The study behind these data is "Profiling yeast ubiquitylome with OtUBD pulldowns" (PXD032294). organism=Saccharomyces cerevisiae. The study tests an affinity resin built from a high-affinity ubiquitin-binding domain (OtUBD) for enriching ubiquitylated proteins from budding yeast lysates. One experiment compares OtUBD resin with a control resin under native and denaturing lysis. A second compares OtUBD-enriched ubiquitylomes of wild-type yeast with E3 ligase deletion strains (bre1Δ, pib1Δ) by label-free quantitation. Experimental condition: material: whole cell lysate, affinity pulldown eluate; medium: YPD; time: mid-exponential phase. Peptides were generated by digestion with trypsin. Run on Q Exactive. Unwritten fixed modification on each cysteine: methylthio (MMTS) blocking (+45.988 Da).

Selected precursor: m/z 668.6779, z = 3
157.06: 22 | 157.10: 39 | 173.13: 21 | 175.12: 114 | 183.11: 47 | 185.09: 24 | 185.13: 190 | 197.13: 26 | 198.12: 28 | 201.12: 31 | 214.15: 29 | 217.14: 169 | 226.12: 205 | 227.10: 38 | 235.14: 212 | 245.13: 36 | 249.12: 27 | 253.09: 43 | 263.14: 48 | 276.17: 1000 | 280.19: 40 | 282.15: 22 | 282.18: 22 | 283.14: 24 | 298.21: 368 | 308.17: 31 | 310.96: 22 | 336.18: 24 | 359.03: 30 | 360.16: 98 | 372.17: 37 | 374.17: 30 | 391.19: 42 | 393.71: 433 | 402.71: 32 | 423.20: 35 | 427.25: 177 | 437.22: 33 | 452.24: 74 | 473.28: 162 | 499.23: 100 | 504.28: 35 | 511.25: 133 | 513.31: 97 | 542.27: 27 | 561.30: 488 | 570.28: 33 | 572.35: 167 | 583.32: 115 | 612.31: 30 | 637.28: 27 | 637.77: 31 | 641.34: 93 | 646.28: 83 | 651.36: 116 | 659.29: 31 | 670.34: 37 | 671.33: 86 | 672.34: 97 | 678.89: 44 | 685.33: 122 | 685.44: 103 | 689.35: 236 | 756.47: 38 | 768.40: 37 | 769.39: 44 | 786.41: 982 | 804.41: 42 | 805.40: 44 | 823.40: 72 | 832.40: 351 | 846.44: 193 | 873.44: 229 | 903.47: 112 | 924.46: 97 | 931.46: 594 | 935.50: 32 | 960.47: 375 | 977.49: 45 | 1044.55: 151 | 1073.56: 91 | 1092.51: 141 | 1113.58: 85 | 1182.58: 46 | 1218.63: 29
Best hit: YVGIHDFVISSPQGLDTR, 99%
Modifications: none; Calculated mass: 2003.0112 Da; Precursor error: +0.3 ppm; Bond coverage: 13 of 17; Protein match: Alpha-factor-transporting ATPase (STE6, P12866); Protein positions: 1167-1184
Peaks accounted for: 157.10 int(VG); 173.13 int(IS-CO); 175.12 y1; 183.11 int(IS-H2O); 185.09 int(SP); 198.12 int(PQ-CO); 201.12 int(IS); 226.12 int(PQ); 235.14 a2; 245.13 b2-H2O; 253.09 int(HD); 263.14 b2; 276.17 y2; 283.14 int(PQG); 308.17 int(GIH); 336.18 y6-H2O++; 374.17 y3-NH3; 391.19 y3; 393.71 y7++; 423.20 int(GIHD); 437.22 y8++; 499.23 int(HDFV); 504.28 y4; 511.25 int(PQGLD); 561.30 y5; 672.34 y6-NH3; 685.33 b6; 689.35 y6; 768.40 y7-H2O; 769.39 y7-NH3; 786.41 y7; 832.40 b7; 873.44 y8; 903.47 a8; 931.46 b8; 960.47 y9; 1044.55 b9; 1073.56 y10; 1113.58 b10-H2O; 1218.63 b11